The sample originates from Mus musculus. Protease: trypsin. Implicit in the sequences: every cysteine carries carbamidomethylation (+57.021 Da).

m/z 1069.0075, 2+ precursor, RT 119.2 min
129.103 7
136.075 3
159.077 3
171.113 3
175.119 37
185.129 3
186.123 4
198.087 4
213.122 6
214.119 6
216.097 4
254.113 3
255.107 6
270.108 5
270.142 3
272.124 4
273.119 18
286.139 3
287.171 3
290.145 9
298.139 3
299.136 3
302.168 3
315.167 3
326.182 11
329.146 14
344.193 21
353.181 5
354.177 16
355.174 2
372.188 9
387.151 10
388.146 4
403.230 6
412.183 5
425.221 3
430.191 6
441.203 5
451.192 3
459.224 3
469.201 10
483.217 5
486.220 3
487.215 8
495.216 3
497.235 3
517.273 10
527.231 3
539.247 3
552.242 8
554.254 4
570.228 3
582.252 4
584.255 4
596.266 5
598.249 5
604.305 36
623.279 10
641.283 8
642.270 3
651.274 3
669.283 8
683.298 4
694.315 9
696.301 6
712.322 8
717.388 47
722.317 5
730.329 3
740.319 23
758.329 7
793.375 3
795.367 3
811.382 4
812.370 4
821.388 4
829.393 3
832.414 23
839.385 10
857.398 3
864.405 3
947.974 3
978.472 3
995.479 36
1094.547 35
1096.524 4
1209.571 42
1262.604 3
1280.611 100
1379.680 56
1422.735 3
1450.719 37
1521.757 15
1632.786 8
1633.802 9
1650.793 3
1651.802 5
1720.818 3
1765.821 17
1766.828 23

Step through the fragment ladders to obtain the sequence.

The precursor sits at m/z 1069.0075 with charge 2+, so the neutral mass is 2136.000 Da.

We read the y series from the C-terminus, starting from water plus a proton (19.018):
y1 175.119: +156.101 = R
y2 290.145: +115.026 = D
y3 403.230: +113.085 = L/I
y4 517.273: +114.043 = N
y5 604.305: +87.032 = S
y6 717.388: +113.083 = L/I
y7 832.414: +115.026 = D
y8 995.479: +163.065 = Y
y9 1094.547: +99.068 = V
y10 1209.571: +115.024 = D
y11 1280.611: +71.040 = A
y12 1379.680: +99.069 = V
y13 1450.719: +71.039 = A
y14 1521.757: +71.038 = A
y15 1650.793: +129.036 = possibly E
y16 1765.821: +115.028 = D
Remaining mass between the last y ion and MH+: 371.19 = a gap that this step does not resolve

We read the b series from the N-terminus, starting from a proton (1.007):
b2 159.077: +158.070 = tentatively A + S, or G + T, order unknown
b3 216.097: +57.020 = G
b4 273.119: +57.022 = G
b5 372.188: +99.069 = V
b6 487.215: +115.027 = D
b? 758.329: +271.114 = tentatively D + R, order unknown
b? 857.398: +99.069 = V

Together the steps give [158.070 Da]GGVD[129.036 Da]AAVADVYDLSNLDR, with each open stretch written as its mass. Leu and Ile weigh the same, so both are written L.

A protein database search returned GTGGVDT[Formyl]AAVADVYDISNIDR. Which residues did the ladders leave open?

158.070: GT, 158.069 by calculation
129.036: T[Formyl], 129.043 by calculation
Whole peptide: calculated 2135.997 Da, measured 2136.000.

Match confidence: 0.90
Fragment assignments:
| m/z | ion |
|---|---|
| 175.12 | y1 |
| 290.15 | y2 |
| 403.23 | y3 |
| 517.27 | y4 |
| 604.31 | y5 |
| 717.39 | y6 |
| 832.41 | y7 |
| 995.48 | y8 |
| 1094.55 | y9 |
| 1209.57 | y10 |
| 1280.61 | y11 |
| 1379.68 | y12 |
| 1450.72 | y13 |
| 1521.76 | y14 |
| 1650.79 | y15 |
| 1765.82 | y16 |
| 159.08 | b2 |
| 216.10 | b3 |
| 273.12 | b4 |
| 372.19 | b5 |
| 487.22 | b6 |
| 758.33 | b9 |
| 857.40 | b10 |
| 1262.60 | y11-H2O |
| 1632.79 | y15-H2O |
| 198.09 | b3-H2O |
| 255.11 | b4-H2O |
| 354.18 | b5-H2O |
| 469.20 | b6-H2O |
| 598.25 | b7-H2O |
| 669.28 | b8-H2O |
| 740.32 | b9-H2O |
| 839.39 | b10-H2O |
| 344.19 | a5 |
| 171.11 | int AV |
| 214.12 | int GGV |
| 272.12 | int GVD |
| 286.14 | int VAD |
| 315.17 | int ISN |
| 329.15 | int GGVD |
| 387.15 | int DT[Formyl]AA |
| 430.19 | int DISN |
| 136.08 | imm(Y) |
| 1633.80 | y15-H2O 13C |
| 1651.80 | y15 13C |
| 1766.83 | y16 13C |